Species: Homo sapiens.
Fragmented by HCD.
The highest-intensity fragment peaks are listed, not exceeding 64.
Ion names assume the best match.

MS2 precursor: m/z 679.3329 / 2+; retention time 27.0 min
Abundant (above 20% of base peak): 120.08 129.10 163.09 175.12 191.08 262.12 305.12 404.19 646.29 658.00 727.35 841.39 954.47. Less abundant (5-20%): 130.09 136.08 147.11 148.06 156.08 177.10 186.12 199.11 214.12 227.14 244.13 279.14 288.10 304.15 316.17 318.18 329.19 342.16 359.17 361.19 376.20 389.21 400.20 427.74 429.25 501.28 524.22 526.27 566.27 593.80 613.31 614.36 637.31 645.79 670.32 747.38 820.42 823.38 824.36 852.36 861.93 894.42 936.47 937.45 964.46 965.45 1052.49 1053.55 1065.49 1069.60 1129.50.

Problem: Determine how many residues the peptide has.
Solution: Peptide length = 13 residues.

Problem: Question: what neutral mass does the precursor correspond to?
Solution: 1356.651 Da, i.e. (m/z − 1.00728) × 2.

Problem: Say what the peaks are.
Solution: 147.11 [y1] | 318.18 [y3] | 389.21 [y4] | 526.27 [y5] | 613.31 [y6] | 727.35 [y8] | 841.39 [y9] | 954.47 [y10] | 1053.55 [y11] | 191.08 [b1] | 305.12 [b2] | 404.19 [b3] | 129.10 [y1-H2O] | 130.09 [y1-NH3] | 244.13 [y2-NH3] | 823.38 [y9-H2O] | 824.36 [y9-NH3] | 936.47 [y10-H2O] | 937.45 [y10-NH3] | 288.10 [b2-NH3] | 163.09 [a1] | 376.20 [a3] | 186.12 [int NV-CO] | 214.12 [int NV] | 120.08 [immonium F]

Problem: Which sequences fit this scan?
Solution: [Carbamyl]-FNVINGGSHAGNK 99%

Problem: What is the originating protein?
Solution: Gamma-enolase (ENO2, P09104), residues 150 to 162 (shared; other genes: 2).